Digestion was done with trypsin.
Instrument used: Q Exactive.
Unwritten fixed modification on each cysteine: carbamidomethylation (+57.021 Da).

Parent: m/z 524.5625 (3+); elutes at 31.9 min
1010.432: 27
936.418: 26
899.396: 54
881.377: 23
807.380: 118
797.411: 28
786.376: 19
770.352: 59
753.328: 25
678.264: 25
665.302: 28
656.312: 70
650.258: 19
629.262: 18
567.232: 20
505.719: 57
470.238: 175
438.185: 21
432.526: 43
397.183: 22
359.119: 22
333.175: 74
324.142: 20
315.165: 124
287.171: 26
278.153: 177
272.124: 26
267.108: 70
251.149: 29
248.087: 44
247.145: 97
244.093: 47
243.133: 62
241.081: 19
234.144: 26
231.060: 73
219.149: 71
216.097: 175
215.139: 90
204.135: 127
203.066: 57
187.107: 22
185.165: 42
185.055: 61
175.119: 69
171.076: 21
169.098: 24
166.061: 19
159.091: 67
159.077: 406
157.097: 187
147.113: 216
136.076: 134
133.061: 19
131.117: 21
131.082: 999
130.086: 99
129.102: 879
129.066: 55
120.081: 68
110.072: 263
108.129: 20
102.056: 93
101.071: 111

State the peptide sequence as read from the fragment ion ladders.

Precursor record: m/z 524.5625 | charge 3+ | neutral mass 1570.666 Da.

Take water plus a proton (19.018) as the start and read the y series from the C-terminus:
y1 147.113: +128.095 = K
y2 204.135: +57.022 = G
y3 333.175: +129.040 = E
y4 470.238: +137.063 = H
y5 656.312: +186.074 = W
y6 770.352: +114.040 = N
y7 899.396: +129.044 = E
Delta mass, final y ion to intact peptide (MH+): 672.28 = a gap, not read here

b ions read from the N-terminal end; the starting point is a proton (1.007):
b2 159.077: +158.070 = a gap that fits A + S, or G + T (order open)
b3 216.097: +57.020 = G
b4 315.165: +99.068 = V

Given the precursor mass, the b ion at 315.165 and the y ion at 899.396 break bonds that are 358.12 apart: a gap, not read here

The steps fix <158.070>GV<358.12>ENWHEGK, where a mass stands for residues that they leave open.

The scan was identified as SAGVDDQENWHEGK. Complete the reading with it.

158.070 = SA (calculated 158.069)
358.12 = DDQ (calculated 358.112)
Calculated mass 1570.665 Da; observed 1570.666 Da.

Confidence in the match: almost certain, 99%
Peak assignments:
101.071 Imm-Q
102.056 Imm-E
110.072 Imm-H
129.066 int. AG
129.102 y1-H2O+
130.086 y1-NH3+
131.082 a2+
147.113 y1+
157.097 int. GV
159.077 b2+
159.091 Imm-W
187.107 y2-NH3+
203.066 int. DD-CO
204.135 y2+
216.097 b3+
231.060 int. DD
244.093 int. DQ
267.108 int. HE
272.124 int. GVD
287.171 a4+
315.165 b4+
333.175 y3+
359.119 int. DDQ
438.185 int. NWH
470.238 y4+
505.719 y8-NH3++
567.232 int. ENWH
629.262 y10++
656.312 y5+
753.328 y6-NH3+
770.352 y6+
881.377 y7-H2O+
899.396 y7+
1010.432 y8-NH3+